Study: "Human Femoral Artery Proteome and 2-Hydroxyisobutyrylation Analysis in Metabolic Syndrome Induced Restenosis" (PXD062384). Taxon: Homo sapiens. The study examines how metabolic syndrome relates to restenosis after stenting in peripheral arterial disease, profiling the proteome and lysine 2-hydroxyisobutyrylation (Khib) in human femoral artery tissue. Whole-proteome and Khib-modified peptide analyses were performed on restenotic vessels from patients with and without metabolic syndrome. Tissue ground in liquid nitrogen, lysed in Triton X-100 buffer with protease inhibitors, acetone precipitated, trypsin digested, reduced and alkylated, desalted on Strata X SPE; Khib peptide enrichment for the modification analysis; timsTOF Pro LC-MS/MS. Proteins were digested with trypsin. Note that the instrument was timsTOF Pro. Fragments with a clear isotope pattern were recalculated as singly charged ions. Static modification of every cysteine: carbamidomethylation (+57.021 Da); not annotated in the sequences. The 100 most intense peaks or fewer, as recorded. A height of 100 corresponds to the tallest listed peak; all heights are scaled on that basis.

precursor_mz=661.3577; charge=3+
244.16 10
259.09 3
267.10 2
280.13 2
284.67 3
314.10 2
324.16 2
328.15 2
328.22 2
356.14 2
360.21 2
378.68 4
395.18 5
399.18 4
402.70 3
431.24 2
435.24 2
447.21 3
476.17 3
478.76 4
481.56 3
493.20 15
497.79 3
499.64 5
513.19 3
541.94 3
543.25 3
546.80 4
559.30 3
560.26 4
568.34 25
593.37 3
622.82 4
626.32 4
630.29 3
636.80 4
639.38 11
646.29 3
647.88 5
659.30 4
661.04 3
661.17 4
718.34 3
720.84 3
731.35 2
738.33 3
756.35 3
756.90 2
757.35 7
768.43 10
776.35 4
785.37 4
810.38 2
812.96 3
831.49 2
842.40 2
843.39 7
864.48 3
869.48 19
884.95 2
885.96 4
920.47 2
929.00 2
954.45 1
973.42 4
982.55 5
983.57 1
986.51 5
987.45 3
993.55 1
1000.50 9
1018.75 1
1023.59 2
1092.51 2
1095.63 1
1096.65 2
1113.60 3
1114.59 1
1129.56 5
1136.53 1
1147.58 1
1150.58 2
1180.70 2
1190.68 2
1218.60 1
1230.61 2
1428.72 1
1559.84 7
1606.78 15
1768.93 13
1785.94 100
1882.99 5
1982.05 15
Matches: {"AAALALGAAAGCMLKSGRHR": "60%"}
Measured neutral mass: 1981.051 Da
Marked peaks:
b7: 568.34
p: 1982.05
y17: 1768.93
b8: 639.38
b13: 1129.56